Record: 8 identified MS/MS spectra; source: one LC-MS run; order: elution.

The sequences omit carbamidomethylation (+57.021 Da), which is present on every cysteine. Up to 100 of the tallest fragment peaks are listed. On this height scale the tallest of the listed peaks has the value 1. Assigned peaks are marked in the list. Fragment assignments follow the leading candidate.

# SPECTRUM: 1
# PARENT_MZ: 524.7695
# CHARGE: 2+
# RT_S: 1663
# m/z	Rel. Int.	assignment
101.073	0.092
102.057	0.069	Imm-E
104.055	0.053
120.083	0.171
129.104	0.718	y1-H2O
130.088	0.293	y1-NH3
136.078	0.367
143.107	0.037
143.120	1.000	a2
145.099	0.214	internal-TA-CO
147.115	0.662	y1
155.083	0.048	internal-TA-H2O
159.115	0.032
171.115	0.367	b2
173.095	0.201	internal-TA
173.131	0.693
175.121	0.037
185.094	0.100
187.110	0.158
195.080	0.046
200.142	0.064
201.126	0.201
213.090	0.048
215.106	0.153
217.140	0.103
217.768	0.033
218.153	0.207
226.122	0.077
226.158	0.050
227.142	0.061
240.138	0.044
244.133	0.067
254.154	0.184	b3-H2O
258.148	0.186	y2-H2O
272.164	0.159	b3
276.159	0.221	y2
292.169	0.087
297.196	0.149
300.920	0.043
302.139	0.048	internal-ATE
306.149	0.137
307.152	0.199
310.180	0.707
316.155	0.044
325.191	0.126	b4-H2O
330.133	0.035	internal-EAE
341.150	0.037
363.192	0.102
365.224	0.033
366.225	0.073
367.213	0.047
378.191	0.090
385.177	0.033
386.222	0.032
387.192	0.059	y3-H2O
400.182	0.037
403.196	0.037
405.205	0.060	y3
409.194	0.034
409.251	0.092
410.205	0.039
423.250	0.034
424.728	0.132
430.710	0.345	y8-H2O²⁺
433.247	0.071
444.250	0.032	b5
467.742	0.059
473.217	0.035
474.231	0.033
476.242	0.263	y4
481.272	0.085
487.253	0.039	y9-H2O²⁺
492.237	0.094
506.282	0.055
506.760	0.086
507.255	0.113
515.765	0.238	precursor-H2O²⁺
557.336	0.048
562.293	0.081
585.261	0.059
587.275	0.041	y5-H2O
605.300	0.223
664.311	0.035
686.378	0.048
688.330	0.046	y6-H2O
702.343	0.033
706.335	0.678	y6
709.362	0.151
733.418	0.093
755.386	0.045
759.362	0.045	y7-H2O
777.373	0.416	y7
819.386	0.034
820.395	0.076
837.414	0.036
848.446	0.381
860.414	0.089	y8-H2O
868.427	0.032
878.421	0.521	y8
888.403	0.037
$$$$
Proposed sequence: GLTATEAEEK - 99%
PTMs: none | Explained intensity: 51% | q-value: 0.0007 | Protein match: Amino acid ABC transporter ATP-binding protein (RAK27_05965, A0AAW9K379) | Protein positions: 108-117 | Precursor neutral mass: 1047.524 Da | Stretches of unproven order: G1-L2

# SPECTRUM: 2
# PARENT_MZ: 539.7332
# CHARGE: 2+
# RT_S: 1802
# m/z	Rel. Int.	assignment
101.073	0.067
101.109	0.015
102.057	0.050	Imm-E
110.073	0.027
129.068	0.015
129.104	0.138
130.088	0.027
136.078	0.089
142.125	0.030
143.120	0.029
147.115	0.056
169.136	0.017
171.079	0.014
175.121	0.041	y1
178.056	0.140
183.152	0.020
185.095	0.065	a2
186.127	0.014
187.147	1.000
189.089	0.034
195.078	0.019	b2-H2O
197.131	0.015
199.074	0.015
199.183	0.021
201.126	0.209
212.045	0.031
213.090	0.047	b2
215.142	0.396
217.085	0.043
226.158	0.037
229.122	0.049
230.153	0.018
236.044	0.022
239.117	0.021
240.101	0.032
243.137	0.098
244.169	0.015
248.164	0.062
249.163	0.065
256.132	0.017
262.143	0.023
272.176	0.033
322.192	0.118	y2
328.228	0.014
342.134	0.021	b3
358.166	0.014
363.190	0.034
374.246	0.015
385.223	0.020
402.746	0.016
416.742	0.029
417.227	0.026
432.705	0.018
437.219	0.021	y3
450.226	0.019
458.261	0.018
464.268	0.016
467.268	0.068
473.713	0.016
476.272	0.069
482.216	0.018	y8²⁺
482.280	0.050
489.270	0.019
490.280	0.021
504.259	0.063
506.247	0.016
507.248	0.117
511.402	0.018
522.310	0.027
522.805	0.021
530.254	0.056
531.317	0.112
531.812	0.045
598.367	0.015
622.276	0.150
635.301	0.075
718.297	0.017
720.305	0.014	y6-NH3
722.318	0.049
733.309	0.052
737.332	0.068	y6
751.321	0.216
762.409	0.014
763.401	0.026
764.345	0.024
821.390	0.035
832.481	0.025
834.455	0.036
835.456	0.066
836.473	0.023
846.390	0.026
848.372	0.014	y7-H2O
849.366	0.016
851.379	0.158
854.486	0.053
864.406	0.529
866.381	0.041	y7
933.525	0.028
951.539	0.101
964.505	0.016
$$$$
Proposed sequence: DPENGEDFR - 90%
PTMs: none | Explained intensity: 9% | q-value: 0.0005 | Protein match: Peptide ABC transporter substrate-binding protein (RAK27_15790, A0AAW9JWV7) | Protein positions: 363-371 | Precursor neutral mass: 1077.452 Da | Stretches of unproven order: N4-E6
Probable co-eluting peptide: TIIEDGSTDK [z=2] - y1 = 147.115 | b2 = 215.142 | y2 = 262.143 | b3 = 328.228 | y3 = 363.190 | y4 = 450.226 | y5 = 507.248 | y6 = 622.276 | y7 = 751.321 | y8 = 864.406

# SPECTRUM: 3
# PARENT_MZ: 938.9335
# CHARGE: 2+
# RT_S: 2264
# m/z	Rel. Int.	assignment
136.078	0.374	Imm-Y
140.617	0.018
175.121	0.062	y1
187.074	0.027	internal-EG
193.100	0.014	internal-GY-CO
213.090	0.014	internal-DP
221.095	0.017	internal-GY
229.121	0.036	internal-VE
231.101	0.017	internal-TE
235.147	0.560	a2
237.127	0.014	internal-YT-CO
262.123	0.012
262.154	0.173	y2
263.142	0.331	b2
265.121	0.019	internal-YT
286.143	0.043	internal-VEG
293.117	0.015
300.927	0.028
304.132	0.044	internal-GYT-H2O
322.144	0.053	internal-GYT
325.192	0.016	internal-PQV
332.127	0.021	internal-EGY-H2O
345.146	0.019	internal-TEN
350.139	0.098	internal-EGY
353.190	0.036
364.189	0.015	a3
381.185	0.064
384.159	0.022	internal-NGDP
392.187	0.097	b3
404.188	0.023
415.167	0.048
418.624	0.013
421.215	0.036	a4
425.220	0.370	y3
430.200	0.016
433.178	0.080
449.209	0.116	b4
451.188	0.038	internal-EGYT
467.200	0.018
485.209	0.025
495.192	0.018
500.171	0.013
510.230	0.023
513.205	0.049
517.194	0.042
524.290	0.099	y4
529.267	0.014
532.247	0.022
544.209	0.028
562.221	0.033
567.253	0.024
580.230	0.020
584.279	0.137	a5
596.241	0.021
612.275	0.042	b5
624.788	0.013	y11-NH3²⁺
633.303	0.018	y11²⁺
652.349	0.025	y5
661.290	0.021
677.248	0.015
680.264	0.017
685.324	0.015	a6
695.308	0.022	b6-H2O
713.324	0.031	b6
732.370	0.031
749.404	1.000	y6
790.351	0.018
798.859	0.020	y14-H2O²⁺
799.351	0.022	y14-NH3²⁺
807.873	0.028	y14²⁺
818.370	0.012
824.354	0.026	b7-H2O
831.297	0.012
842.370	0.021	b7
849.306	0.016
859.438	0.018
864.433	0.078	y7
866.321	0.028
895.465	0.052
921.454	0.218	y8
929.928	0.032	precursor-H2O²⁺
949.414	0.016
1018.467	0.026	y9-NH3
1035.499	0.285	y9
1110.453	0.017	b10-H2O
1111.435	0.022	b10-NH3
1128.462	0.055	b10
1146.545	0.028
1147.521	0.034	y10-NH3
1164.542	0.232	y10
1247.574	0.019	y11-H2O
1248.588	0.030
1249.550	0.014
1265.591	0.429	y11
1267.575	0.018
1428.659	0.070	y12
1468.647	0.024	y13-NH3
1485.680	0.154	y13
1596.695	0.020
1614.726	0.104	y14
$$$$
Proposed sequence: YVEGYTENGDPQVYSR - 99%
PTMs: none | Explained intensity: 85% | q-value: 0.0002 | Protein match: Tagatose 1,6-diphosphate aldolase (lacD, A0AAW9JLI2) | Protein positions: 218-233 | Precursor neutral mass: 1875.852 Da | Stretches of unproven order: Y1-V2

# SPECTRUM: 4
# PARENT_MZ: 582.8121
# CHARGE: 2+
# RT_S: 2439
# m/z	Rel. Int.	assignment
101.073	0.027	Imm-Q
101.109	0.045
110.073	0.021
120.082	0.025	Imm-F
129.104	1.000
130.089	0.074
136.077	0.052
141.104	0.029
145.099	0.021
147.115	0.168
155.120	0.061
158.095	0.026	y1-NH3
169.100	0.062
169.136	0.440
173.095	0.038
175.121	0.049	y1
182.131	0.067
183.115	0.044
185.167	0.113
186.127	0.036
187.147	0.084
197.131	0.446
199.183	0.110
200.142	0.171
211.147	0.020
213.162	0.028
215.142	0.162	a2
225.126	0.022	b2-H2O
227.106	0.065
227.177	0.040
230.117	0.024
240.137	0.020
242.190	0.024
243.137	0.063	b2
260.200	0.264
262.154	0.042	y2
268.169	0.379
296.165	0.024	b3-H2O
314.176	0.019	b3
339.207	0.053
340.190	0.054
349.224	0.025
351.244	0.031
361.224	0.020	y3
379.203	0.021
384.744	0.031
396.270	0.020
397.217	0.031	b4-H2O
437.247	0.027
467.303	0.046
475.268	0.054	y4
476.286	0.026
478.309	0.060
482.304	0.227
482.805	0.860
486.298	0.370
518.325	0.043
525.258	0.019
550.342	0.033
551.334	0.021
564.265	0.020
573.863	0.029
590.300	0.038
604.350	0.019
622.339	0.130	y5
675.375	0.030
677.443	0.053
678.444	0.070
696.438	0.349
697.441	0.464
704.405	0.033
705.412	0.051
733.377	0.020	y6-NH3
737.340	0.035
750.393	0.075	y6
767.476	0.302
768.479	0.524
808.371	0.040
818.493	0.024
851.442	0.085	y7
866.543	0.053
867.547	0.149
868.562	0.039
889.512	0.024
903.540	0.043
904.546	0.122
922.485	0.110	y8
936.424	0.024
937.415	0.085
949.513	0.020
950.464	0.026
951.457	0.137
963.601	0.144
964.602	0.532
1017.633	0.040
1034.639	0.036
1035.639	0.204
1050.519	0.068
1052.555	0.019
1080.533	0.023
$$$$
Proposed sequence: ELATQFNVSR - 90%
PTMs: none | Explained intensity: 9% | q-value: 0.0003 | Protein match: GntR family transcriptional regulator (RAK27_08960, A0AAW9JQ40) | Protein positions: 35-44 | Precursor neutral mass: 1163.610 Da | Stretches of unproven order: E1-L2
Probable co-eluting peptide: KAPVAPIPEIK [z=2] - y1 = 147.115 | b2 = 200.142 | y2 = 260.200 | b5 = 467.303 | y4 = 486.298 | b7 = 677.443 | y6 = 696.438 | y7 = 767.476 | y8 = 866.543 | b9 = 903.540 | y9 = 963.601 | y10 = 1034.639

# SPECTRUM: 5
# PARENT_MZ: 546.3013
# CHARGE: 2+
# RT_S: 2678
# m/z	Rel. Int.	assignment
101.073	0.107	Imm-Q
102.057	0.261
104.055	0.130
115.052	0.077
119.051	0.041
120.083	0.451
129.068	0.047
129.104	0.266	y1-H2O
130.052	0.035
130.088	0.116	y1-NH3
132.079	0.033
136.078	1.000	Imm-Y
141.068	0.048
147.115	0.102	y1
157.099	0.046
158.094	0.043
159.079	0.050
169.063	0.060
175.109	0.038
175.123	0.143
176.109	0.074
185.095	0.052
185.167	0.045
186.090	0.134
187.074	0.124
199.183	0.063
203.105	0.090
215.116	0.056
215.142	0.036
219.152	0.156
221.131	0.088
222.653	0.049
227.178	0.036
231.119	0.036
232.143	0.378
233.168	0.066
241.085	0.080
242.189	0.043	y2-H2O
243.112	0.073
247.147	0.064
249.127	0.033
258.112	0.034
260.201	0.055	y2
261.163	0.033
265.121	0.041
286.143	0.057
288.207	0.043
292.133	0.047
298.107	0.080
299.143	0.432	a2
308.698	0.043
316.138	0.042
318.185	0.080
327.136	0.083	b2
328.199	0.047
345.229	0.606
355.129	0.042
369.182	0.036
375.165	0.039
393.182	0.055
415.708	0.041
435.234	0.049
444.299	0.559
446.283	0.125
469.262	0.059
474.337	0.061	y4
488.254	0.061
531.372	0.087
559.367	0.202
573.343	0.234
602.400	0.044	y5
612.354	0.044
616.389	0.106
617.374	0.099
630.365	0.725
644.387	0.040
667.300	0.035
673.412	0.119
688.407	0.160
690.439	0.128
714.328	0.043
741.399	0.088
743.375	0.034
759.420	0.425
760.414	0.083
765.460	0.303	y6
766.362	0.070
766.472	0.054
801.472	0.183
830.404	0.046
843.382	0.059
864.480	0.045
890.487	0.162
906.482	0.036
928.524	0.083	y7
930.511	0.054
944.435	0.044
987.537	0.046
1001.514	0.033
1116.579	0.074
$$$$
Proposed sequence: YYYQTIIK - 98%
PTMs: none | Explained intensity: 23% | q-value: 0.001 | Precursor neutral mass: 1090.588 Da | Stretches of unproven order: T5-I6

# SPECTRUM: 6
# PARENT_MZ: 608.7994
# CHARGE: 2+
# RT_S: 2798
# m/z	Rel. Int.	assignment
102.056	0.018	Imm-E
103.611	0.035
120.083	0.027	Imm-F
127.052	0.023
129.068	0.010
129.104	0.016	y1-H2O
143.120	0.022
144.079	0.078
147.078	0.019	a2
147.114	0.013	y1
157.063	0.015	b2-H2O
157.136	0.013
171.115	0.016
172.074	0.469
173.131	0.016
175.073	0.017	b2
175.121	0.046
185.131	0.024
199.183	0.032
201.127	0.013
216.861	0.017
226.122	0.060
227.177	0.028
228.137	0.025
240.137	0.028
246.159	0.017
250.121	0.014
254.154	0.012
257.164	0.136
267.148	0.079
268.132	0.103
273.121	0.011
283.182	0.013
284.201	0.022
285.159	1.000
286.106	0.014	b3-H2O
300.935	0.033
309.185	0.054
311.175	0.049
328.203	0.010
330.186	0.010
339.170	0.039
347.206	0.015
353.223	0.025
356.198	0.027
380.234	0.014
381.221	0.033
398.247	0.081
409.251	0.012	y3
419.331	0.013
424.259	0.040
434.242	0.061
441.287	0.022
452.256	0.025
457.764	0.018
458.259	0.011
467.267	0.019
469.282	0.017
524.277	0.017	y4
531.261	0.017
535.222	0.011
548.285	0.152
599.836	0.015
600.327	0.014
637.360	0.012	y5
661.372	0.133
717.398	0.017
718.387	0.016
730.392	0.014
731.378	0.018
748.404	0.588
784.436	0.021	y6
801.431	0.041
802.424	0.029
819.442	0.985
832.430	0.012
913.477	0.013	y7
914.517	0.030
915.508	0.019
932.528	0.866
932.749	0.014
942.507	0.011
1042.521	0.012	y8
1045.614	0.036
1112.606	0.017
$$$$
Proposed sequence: SSEEFIDYVK - 90%
PTMs: none | Explained intensity: 4% | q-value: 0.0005 | Protein match: endopeptidase La (RAK27_16835, A0AAW9K6K3) | Protein positions: 163-172 | Precursor neutral mass: 1215.584 Da | Stretches of unproven order: Y8-V9
Probable co-eluting peptide: NGLLASLNSTAR [z=2] - b2 = 172.074 | y1 = 175.121 | y2 = 246.159 | b3 = 285.159 | y3 = 347.206 | b4 = 398.247 | y4 = 434.242 | b5 = 469.282 | y5 = 548.285 | y6 = 661.372 | y7 = 748.404 | y8 = 819.442 | y9 = 932.528 | y10 = 1045.614

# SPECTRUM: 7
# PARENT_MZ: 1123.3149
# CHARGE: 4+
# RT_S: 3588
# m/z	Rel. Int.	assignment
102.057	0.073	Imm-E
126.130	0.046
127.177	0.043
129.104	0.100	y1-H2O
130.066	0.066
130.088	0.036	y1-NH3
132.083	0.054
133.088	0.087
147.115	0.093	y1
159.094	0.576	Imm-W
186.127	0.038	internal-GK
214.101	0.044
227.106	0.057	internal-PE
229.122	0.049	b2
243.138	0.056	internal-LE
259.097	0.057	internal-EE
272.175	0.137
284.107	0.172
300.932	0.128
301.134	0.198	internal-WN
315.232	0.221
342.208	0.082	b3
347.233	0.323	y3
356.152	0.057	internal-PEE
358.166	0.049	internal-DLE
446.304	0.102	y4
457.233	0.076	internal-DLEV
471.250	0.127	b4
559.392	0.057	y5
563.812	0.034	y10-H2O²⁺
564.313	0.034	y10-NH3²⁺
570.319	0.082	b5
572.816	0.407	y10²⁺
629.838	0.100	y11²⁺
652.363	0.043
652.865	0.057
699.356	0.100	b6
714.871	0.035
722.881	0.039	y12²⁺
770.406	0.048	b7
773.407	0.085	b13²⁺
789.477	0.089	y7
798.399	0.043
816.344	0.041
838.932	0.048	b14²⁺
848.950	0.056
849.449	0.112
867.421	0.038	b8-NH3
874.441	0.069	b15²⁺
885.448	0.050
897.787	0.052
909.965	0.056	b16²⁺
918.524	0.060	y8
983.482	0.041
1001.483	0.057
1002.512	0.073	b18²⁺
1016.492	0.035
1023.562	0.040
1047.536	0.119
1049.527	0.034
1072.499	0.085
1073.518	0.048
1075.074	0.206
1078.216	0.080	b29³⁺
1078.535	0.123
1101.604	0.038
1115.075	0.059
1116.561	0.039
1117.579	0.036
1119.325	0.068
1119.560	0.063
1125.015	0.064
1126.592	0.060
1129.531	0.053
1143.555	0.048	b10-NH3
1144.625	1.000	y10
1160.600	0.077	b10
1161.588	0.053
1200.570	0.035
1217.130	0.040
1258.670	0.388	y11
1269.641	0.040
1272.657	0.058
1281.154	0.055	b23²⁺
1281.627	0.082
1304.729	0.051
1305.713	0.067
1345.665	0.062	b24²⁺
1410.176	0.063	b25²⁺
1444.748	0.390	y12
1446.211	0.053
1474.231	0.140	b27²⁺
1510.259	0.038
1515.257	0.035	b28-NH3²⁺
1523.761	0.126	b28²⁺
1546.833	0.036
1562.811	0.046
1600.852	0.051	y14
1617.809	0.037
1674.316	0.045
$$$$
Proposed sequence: LDLEVEANYIKEQMAAGKPETTEEEAGVWNPEETELVSLK - 99%
PTMs: none | Explained intensity: 64% | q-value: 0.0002 | Protein match: Methionine--tRNA ligase (metG, A0AAW9JS14) | Protein positions: 522-561 | Precursor neutral mass: 4489.230 Da | Stretches of unproven order: L1-D2, N8-I10, K11-Q13, G17-K18, P19-E23, P31-E32, T34-E35, S38-L39

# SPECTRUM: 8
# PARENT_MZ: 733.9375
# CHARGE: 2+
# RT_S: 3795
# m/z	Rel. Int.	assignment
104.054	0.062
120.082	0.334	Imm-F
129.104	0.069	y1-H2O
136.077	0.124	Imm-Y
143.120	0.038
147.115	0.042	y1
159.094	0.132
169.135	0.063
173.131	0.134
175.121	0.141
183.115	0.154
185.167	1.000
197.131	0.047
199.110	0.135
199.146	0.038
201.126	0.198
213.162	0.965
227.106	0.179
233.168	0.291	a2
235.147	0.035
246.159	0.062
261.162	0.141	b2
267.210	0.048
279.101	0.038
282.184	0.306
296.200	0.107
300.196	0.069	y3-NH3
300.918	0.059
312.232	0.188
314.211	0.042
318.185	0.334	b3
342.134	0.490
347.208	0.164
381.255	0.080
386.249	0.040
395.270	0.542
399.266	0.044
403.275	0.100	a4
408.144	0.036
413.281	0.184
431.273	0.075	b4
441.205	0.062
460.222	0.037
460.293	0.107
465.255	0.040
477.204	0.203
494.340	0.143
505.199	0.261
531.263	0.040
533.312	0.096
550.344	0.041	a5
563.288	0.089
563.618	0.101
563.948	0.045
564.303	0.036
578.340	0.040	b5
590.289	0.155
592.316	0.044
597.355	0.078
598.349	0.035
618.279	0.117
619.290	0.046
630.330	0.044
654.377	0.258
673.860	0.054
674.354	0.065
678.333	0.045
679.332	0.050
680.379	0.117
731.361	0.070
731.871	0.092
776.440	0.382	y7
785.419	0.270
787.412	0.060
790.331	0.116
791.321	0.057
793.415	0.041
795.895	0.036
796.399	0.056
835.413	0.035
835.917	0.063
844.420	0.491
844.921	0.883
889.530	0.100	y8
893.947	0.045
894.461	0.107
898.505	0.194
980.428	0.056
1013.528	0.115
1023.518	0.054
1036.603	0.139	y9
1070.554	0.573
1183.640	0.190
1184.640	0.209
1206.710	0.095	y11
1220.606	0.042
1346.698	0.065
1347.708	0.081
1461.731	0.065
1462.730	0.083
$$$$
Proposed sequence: FLGLFLPAYQAVK - 90%
PTMs: none | Explained intensity: 16% | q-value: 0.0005 | Protein match: DNA topoisomerase (RAK27_06545, A0AAW9JPC2) | Protein positions: 392-404 | Precursor neutral mass: 1465.860 Da | Stretches of unproven order: F1-L2, P7-V12

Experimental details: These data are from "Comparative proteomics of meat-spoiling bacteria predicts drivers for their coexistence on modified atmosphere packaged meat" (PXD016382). Sample details: material: bacterial cells; medium: meat simulation medium; time: exponential growth phase. The proteins underwent trypsin digestion. Fragmentation by HCD; spectra measured on Q Exactive HF-X.